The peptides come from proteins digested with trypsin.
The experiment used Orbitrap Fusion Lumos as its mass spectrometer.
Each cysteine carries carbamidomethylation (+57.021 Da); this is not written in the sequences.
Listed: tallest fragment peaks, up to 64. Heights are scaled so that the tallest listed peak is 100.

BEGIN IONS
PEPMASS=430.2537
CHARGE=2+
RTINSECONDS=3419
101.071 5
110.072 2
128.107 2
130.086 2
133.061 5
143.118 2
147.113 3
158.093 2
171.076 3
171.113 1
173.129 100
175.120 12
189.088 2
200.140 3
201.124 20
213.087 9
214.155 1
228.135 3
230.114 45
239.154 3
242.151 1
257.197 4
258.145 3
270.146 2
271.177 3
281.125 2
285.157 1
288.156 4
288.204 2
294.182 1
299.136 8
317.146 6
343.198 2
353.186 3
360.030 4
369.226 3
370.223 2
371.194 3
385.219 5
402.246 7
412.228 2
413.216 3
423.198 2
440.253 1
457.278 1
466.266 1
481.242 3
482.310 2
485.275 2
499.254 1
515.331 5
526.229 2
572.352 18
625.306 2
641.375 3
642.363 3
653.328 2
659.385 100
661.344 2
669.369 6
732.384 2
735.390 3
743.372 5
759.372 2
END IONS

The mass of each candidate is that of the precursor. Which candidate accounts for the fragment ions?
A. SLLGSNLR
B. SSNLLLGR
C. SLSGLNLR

Select C (SLSGLNLR). The matched b and y ions number 5 for A, 1 for B and 8 for C.

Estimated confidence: 99%
Assignments: 659.385 is y6, 173.129 is a2, 201.124 is b2, 572.352 is y5, 175.120 is y1, 402.246 is y3, 385.219 is y3-NH3, 515.331 is y4, 288.156 is b3, 228.135 is int LN, 642.363 is y6-NH3, 641.375 is y6-H2O, 258.145 is int LSG, 200.140 is int LN-CO, 271.177 is y2-NH3, 270.146 is b3-H2O, 288.204 is y2, 158.093 is y1-NH3, 143.118 is int GL-CO, 171.113 is int GL, 285.157 is int GLN, 440.253 is b5-H2O